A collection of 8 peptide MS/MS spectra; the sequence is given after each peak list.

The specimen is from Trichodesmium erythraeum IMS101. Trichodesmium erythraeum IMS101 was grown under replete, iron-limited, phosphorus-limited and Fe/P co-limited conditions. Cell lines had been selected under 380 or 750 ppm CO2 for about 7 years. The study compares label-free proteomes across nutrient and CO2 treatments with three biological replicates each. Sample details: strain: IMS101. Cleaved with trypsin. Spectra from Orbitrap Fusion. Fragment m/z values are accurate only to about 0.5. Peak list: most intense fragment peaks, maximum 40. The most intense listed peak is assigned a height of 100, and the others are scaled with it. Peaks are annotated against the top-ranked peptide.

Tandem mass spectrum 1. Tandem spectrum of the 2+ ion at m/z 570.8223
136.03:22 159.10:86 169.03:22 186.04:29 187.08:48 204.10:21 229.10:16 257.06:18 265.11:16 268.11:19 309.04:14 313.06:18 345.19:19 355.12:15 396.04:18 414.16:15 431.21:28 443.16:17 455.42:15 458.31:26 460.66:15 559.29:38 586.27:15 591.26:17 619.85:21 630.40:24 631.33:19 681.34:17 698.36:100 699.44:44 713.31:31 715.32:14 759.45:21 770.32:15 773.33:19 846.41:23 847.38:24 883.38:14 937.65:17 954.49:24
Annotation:
y2+	204.10
y4+	431.21
y7+	698.36
y9+	883.38
y10+	954.49
b2+	187.08
b5+	443.16
y2-H2O+	186.04
y4-NH3+	414.16
y7-NH3+	681.34
b2-H2O+	169.03
b4-NH3+	355.12
a2+	159.10
y7+ 13C	699.44
Candidate peptides: {"SVANAPAVNLGK": "90%"}
Elemental formula: C49H85N15O16
Monoisotopic mass: 1139.6299 Da
Bond coverage: 5 of 11
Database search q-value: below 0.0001
Taxon: Trichodesmium erythraeum

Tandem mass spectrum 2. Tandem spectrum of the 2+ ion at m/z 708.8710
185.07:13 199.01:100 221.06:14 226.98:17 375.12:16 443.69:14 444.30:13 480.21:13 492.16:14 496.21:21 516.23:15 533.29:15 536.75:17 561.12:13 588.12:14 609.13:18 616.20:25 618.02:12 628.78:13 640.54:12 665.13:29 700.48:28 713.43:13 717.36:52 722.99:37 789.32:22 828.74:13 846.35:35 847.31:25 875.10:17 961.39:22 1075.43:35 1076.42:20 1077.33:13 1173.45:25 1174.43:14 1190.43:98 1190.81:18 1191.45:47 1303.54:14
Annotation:
y3+	375.12
y5+	616.20
y6+	717.36
y7+	846.35
y8+	961.39
y9+	1075.43
y10+	1190.43
y11+	1303.54
b2+	226.98
y10-NH3+	1173.45
a2+	199.01
y7+ 13C	847.31
y9+ 13C	1076.42
y10-NH3+ 13C	1174.43
Candidate peptides: {"IIDNDETQISIR": "99%"}
Elemental formula: C59H101N17O23
Monoisotopic mass: 1415.7256 Da
Bond coverage: 8 of 11
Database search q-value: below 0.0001
Taxon: Trichodesmium erythraeum

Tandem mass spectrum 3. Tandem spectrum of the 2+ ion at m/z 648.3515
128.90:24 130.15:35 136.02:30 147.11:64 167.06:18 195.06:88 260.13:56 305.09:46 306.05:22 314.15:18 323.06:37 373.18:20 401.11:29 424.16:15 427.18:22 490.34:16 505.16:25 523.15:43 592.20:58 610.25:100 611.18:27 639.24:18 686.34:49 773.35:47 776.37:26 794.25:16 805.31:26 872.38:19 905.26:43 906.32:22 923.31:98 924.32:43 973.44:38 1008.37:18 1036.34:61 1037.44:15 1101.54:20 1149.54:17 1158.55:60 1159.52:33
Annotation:
y1+	147.11
y2+	260.13
y3+	373.18
y6+	686.34
y7+	773.35
y8+	872.38
y9+	973.44
y10+	1101.54
y11+	1158.55
b2+	195.06
b3+	323.06
b4+	424.16
b5+	523.15
b6+	610.25
b8+	794.25
b9+	923.31
b10+	1036.34
b11+	1149.54
b3-H2O+	305.09
b5-H2O+	505.16
b6-H2O+	592.20
b8-H2O+	776.37
a2+	167.06
parent-H2O++	639.24
b6+ 13C	611.18
b9+ 13C	924.32
b10+ 13C	1037.44
y11+ 13C	1159.52
Candidate peptides: {"HGQTVSPSEILK": "99%"}
Elemental formula: C56H94N16O19
Monoisotopic mass: 1294.6881 Da
Bond coverage: 10 of 11
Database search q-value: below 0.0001
Taxon: Trichodesmium erythraeum

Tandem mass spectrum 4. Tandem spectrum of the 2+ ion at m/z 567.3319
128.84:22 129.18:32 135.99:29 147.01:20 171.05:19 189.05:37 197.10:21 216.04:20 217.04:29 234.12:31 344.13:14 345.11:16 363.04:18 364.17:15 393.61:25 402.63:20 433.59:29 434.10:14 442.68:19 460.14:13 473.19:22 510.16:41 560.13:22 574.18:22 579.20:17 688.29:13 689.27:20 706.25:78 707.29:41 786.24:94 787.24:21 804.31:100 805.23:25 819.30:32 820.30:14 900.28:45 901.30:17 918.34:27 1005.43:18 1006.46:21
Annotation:
y1+	147.01
y2+	234.12
y3+	363.04
y4+	510.16
y6+	706.25
y7+	819.30
y8+	918.34
y8++	460.14
y9+	1005.43
b2+	216.04
b8+	900.28
y2-NH3+	217.04
y3-H2O+	345.11
y6-H2O+	688.29
y6-NH3+	689.27
y6+ 13C	707.29
y7+ 13C	820.30
b8+ 13C	901.30
Candidate peptides: {"KSVLPVFESK": "99%"}
Elemental formula: C53H88N12O15
Monoisotopic mass: 1132.6492 Da
Bond coverage: 8 of 9
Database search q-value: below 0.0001
Taxon: Trichodesmium erythraeum

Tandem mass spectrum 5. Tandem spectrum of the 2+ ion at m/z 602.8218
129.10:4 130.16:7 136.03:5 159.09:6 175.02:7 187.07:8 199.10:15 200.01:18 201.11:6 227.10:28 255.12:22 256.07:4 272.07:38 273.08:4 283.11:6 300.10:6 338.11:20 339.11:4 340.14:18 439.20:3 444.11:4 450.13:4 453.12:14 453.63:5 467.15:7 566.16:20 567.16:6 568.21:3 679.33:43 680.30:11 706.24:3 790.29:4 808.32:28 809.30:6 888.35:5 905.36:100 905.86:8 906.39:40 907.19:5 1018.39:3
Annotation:
y1+	175.02
y2+	338.11
y3+	467.15
y4+	566.16
y5+	679.33
y5++	340.14
y6+	808.32
y7+	905.36
y7++	453.12
y8+	1018.39
b2+	300.10
y3-NH3+	450.13
y6-H2O+	790.29
y7-NH3+	888.35
b2-NH3+	283.11
a2+	272.07
Imm-Y	136.03
y4+ 13C	567.16
y5+ 13C	680.30
y6+ 13C	809.30
Candidate peptides: {"WLPELVEYR": "99%"}
Elemental formula: C58H85N13O15
Monoisotopic mass: 1203.6288 Da
Bond coverage: 8 of 8
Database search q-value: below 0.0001
Taxon: Trichodesmium erythraeum

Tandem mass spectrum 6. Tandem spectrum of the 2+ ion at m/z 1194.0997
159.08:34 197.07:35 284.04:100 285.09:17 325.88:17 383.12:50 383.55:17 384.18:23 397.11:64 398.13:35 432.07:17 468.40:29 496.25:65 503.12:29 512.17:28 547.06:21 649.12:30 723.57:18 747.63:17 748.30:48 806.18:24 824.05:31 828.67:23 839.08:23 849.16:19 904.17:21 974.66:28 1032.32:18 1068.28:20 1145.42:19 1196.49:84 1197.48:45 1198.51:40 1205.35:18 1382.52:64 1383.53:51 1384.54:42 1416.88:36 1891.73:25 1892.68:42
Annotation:
y6+	748.30
y7+	849.16
y10+	1196.49
y12+	1382.52
y14++	806.18
y17+	1891.73
b2+	197.07
b3+	383.12
b4+	496.25
Imm-W	159.08
y10+ 13C	1197.48
y12+ 13C	1383.53
Candidate peptides: {"VPWLPSPIDGEPSYTPYEALR": "90%"}
Elemental formula: C112H163N25O33
Monoisotopic mass: 2386.1845 Da
Bond coverage: 8 of 20
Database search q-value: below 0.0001
Taxon: Trichodesmium erythraeum

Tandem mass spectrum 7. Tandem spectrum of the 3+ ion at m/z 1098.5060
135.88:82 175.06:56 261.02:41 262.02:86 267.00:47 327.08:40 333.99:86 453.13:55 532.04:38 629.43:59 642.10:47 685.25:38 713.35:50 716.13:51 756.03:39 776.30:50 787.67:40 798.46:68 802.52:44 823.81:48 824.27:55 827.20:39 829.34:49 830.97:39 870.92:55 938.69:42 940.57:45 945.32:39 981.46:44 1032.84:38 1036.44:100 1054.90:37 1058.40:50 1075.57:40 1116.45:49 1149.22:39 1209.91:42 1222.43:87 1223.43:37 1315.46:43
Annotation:
y1+	175.06
y2+	262.02
y10+	1222.43
y22++	1315.46
y24+++	938.69
b3+	333.99
b14++	823.81
y9+ or b18++	1036.44
Imm-Y	135.88
y10+ 13C	1223.43
Candidate peptides: {"GIYFIAPDEHYPDKPTQVWTQGEDEDSR": "90%"}
Elemental formula: C147H209N37O50
Monoisotopic mass: 3292.4949 Da
Bond coverage: 7 of 27
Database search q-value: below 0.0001
Taxon: Trichodesmium erythraeum

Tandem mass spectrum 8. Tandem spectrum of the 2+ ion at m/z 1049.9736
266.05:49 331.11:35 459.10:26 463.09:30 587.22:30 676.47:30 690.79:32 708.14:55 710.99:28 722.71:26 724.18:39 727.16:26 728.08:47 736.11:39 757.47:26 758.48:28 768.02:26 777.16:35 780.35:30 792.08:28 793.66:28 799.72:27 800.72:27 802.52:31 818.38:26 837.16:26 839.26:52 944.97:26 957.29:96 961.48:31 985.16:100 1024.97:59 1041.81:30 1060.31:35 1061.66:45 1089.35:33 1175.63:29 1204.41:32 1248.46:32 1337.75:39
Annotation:
y3+	331.11
y6+	724.18
y7+	839.26
b2+	266.05
b9+	1060.31
b10++	587.22
parent-NH3++	1041.81
Candidate peptides: {"HQMEDYQGAISDYTEAIK": "90%"}
Elemental formula: C90H135N23O33S
Monoisotopic mass: 2097.9313 Da
Bond coverage: 6 of 17
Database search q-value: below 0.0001
Taxon: Trichodesmium erythraeum